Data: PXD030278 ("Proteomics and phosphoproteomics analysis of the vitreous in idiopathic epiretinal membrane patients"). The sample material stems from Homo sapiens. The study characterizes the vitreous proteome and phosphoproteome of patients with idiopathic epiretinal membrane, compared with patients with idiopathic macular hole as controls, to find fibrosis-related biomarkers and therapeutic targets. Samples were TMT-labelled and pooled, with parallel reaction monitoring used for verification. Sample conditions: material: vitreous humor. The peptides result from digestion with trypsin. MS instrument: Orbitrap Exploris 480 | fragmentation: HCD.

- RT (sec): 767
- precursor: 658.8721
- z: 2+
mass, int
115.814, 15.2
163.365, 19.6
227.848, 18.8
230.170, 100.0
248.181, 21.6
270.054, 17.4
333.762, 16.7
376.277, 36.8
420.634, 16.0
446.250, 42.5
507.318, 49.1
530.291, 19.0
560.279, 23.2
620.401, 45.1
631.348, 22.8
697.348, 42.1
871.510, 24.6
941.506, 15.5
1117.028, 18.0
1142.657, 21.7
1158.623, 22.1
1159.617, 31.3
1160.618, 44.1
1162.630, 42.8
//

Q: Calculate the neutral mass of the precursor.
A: That works out to 1315.730 Da: (m/z − 1.00728) × 2.

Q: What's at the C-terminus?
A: Lysine, i.e. K.

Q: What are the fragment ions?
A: y1 = 376.277, y2 = 507.318, y3 = 620.401, y5 = 871.510, b2 = 446.250, b4 = 697.348, intact tag = 230.170

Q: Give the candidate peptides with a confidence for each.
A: (tmt)-TN(deam)NHIMK(tmt)
Assignment confidence: very high

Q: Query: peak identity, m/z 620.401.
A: m/z 620.401 corresponds to y3, i.e. the last 3 residues (IMK), charge 1+.

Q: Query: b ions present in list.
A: b2 and b4.

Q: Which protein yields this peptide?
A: Heparin cofactor 2 (SERPIND1, P05546), residues 262 to 268.

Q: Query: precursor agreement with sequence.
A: -2.1 ppm, based on a calculated m/z of 658.8735.